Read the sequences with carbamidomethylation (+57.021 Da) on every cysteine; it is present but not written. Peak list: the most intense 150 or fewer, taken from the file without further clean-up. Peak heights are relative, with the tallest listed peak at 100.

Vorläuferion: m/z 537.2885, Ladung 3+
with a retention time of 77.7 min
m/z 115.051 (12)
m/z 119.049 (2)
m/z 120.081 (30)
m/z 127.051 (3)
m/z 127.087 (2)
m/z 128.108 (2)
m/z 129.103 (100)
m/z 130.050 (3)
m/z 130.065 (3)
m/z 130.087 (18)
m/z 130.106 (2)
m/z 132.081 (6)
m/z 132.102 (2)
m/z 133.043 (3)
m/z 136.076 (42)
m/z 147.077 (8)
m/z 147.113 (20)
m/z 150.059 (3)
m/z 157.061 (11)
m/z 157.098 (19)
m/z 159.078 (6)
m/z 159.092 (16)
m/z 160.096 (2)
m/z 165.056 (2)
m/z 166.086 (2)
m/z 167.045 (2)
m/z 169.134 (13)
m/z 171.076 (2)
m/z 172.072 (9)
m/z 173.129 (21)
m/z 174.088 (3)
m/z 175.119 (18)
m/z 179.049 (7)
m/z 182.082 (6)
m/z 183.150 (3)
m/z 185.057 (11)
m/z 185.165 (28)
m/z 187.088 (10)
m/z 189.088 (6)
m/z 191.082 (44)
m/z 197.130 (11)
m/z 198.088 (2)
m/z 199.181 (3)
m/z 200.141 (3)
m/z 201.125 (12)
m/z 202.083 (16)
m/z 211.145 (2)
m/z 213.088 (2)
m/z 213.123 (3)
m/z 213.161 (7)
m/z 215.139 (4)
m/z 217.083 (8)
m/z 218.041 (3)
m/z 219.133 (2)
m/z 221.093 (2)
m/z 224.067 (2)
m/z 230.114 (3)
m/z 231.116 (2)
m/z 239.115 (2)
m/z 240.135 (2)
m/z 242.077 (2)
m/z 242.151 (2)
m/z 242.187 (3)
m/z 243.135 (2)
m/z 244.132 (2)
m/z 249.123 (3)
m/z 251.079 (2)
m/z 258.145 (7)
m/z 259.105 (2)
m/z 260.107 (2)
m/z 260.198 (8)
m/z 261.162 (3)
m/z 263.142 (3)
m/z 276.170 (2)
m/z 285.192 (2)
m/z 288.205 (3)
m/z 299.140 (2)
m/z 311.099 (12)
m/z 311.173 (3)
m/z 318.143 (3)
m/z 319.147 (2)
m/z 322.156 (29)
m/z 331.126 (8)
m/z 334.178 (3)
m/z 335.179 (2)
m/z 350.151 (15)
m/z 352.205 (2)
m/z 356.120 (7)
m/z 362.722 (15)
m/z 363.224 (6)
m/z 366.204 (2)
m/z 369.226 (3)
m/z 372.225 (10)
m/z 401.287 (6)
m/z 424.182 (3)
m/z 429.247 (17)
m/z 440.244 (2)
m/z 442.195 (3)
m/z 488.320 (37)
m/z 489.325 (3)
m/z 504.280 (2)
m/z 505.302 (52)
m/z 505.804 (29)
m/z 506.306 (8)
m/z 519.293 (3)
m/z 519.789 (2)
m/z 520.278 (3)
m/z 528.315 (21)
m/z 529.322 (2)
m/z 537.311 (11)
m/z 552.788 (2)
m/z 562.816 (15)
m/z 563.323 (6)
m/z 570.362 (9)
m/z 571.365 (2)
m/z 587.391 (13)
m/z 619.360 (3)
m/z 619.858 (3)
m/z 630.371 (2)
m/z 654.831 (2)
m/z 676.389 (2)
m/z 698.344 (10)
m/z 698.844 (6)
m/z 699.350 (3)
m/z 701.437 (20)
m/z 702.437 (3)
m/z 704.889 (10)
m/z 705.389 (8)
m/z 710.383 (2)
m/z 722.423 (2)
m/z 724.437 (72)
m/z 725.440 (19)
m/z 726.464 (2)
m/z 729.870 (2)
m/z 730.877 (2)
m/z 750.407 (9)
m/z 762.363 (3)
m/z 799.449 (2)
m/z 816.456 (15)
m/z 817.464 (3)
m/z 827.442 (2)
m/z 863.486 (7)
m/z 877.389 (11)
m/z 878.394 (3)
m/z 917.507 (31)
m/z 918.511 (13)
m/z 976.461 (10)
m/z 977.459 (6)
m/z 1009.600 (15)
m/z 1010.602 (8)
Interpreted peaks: 147.11 (y1 +K) | 260.20 (y2 +L) | 570.36 (y6) | 726.46 (y7 +R) | 1009.60 (y9 +PW) | 505.30 (y9++) | 562.82 (y10++ +D) | 619.36 (y11++ +L) | 704.89 (y13++ +GN) | 202.08 (b2 +SN) | 259.11 (b3 +G) | 129.10 (y1-H2O) | 130.09 (y1-NH3) | 242.19 (y2-H2O) | 185.06 (b2-NH3) | 242.08 (b3-NH3) | 356.12 (b4-NH3) | 174.09 (a2) | 159.09 (imm W) | 160.10 (imm W isotope) | 505.80 (y9++ isotope) | 506.31 (y9++ 2nd isotope) | 563.32 (y10++ isotope) | 571.37 (y6 isotope) | 619.86 (y11++ isotope) | 705.39 (y13++ isotope) | 1010.60 (y9 isotope)
Suggested sequence: SNGNLDPWRPGGVLK
Estimated probability: 99%
Alternative assignments: n/a
Modified residues: none; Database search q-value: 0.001; From protein: Dipeptidyl peptidase 2 (NEMVEDRAFT_v1g84126, A7RK54); Species: Nematostella vectensis; Specificity: one end was not made by the enzyme

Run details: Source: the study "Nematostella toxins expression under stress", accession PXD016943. Sampled organism(s): Nematostella vectensis. Conditions of this sample: material: whole polyps (3 females pooled); strain: North Carolina population; treatment: control (20 °C, normal conditions). Enzymatic digestion was performed using trypsin. For these measurements the instrument was Q Exactive and fragmentation was done by HCD.